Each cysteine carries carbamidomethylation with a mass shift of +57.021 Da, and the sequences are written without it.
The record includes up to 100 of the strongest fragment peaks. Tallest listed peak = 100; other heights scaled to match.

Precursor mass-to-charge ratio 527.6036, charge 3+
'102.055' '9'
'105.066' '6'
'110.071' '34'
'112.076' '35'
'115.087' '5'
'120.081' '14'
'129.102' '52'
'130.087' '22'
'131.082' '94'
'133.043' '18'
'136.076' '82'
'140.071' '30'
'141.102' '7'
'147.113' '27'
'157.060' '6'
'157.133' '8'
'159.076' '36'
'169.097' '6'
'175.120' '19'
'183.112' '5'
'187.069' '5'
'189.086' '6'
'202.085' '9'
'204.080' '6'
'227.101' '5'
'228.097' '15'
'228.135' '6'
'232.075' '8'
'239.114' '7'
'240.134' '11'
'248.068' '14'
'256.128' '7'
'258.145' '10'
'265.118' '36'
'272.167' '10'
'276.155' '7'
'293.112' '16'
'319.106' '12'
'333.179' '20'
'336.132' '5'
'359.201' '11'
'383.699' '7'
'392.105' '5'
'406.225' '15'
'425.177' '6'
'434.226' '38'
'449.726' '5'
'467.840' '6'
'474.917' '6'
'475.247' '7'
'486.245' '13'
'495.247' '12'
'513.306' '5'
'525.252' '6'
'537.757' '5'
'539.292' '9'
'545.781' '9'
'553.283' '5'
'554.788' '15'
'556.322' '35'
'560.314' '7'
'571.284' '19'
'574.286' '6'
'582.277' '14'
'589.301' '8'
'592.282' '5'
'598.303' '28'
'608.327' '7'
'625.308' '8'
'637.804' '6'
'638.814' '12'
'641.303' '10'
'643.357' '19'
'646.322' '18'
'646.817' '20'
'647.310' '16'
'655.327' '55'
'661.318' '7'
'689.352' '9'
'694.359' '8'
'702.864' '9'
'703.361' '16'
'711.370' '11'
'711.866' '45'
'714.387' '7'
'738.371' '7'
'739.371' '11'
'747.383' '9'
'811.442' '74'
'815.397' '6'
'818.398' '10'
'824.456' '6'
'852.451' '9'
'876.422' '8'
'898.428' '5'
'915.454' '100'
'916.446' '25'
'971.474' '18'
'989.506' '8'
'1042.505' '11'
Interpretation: SALNSHRMIHTGEK (high)
Molecular formula: C65H109N23O21S
Theoretical neutral mass: 1579.7889 Da
Matched intensity: 40%
Cleavages seen: 11 of 13
Residues the ladder does not order: H6-R7, M8-I9
Peak identities: 102.055 is imm E; 110.071 is imm H; 129.102 is y1-H2O; 130.087 is y1-NH3; 131.082 is a2; 147.113 is y1; 159.076 is b2; 258.145 is y2-H2O; 276.155 is y2; 333.179 is y3; 383.699 is b7++; 425.177 is HTGE internal; 434.226 is y4; 474.917 is y12+++; 545.781 is y9-H2O++; 553.283 is y5-H2O; 554.788 is y9++; 571.284 is y5; 574.286 is b10++; 589.301 is y10-H2O++; 592.282 is b6-H2O; 598.303 is y10++; 646.322 is y11-H2O++; 646.817 is y11-NH3++; 655.327 is y11++; 702.864 is y12-H2O++; 703.361 is y12-NH3++; 711.866 is y12++; 738.371 is y13-H2O++; 747.383 is y13++; 815.397 is y7

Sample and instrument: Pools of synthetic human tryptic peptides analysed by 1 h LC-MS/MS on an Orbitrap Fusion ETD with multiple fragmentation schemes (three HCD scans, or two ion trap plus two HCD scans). Recorded for this sample: run type: standard. Fragment ions were generated by HCD. These are synthetic peptides, not a digest.